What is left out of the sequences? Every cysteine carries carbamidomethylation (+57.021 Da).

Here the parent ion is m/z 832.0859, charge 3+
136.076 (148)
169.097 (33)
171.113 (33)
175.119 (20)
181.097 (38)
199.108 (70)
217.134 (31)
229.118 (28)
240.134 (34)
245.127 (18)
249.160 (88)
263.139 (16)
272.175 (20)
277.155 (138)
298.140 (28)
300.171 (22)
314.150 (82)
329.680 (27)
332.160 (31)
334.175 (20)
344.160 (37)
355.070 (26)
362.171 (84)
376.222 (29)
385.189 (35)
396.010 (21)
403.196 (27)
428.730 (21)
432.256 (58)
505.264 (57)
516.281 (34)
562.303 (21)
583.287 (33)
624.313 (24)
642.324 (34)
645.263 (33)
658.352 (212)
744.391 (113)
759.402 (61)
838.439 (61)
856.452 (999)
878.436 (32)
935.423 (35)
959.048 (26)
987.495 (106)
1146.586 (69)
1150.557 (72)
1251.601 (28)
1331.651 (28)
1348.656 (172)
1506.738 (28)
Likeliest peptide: LYVEPAAPFSAPTYMPTPEAVSR
Confidence: 0.99
Formula: C115H172N26O34S | Mass error: +4.4 ppm | Intensity explained: 87% | Bonds covered: 14 of 22 | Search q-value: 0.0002 | Protein: Titin (Ttn, A2ASS6) | Taxon: Mus musculus | Order taken from the database: L1-Y2, P5-A7, P8-F9, S10-A11, P18-E19, A20-S22
Peaks accounted for:
856.452,y8
658.352,y6
1348.656,y12
136.076,imm(Y)
277.155,b2
744.391,b7
987.495,y9
249.160,a2
362.171,internal PTY
314.150,internal PFS-H2O
1150.557,y10
199.108,internal PT
1146.586,b11
838.439,y8-H2O
759.402,y7
432.256,y4
505.264,b4
181.097,internal PT-H2O
344.160,internal PTY-H2O
240.134,internal PAA
169.097,internal PA
171.113,internal AV
332.160,internal PFS
376.222,b3
229.118,internal VE
1251.601,y11
1506.738,y14
298.140,internal EPA
403.196,internal APFS
329.680,y6++
428.730,y8++
175.119,y1
245.127,y2-NH3
263.139,internal YV

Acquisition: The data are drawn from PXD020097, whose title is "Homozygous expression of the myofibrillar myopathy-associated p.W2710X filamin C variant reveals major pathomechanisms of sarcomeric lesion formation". Species sampled: Mus musculus. Recorded for this sample: material: soleus muscle fiber sarcoplasm, laser-microdissected; extract: tryptic digest. Cleavage enzyme: trypsin. MS/MS acquired on Q Exactive.